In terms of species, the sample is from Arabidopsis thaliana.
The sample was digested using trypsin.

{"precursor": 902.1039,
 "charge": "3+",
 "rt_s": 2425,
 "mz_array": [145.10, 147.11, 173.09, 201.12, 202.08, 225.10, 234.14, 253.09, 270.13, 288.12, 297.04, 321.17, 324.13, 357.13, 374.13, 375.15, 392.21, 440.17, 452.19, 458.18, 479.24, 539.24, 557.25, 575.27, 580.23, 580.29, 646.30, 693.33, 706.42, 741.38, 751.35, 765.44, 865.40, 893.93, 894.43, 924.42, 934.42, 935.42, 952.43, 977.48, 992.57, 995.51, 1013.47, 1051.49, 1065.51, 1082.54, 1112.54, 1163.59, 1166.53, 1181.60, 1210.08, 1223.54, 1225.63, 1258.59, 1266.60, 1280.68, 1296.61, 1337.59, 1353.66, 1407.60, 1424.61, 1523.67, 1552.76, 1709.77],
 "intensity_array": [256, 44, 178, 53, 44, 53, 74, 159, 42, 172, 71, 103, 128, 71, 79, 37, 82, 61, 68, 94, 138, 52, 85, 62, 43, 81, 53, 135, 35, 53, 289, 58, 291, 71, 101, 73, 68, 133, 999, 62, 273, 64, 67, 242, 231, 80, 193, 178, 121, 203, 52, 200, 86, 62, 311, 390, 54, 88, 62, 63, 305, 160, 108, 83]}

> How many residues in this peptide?
Length: 28 residues.

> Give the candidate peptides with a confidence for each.
TADSTVALVHSVVSNGDVSNGNTSASSK
Match confidence: 99%

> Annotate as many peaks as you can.
m/z 147.11: y1
m/z 234.14: y2
m/z 321.17: y3
m/z 392.21: y4
m/z 479.24: y5
m/z 580.29: y6
m/z 751.35: y8
m/z 865.40: y9
m/z 952.43: y10
m/z 1051.49: y11
m/z 1166.53: y12
m/z 1223.54: y13
m/z 1337.59: y14
m/z 1424.61: y15
m/z 1523.67: y16
m/z 1709.77: y18
m/z 1065.51: y22++
m/z 1266.60: y26++
m/z 173.09: b2
m/z 288.12: b3
m/z 375.15: b4
m/z 575.27: b6
m/z 646.30: b7
m/z 995.51: b10
m/z 1082.54: b11
m/z 1181.60: b12
m/z 1280.68: b13
m/z 741.38: b15++
m/z 977.48: b20++
m/z 934.42: y10-H2O
m/z 1407.60: y15-NH3
m/z 458.18: b5-H2O
m/z 557.25: b6-H2O
m/z 1163.59: b12-H2O
m/z 145.10: a2
m/z 201.12: internal TV
m/z 202.08: internal SN
m/z 374.13: internal SNGD

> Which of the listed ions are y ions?
y1, y2, y3, y4, y5, y6, y8, y9, y10, y11, y12, y13, y14, y15, y16, y18, y22 and y26.

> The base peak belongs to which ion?
m/z 952.43 corresponds to y10, i.e. the last 10 residues (SNGNTSASSK), charge 1+.

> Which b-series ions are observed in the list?
b2, b3, b4, b6, b7, b10, b11, b12, b13, b15 and b20.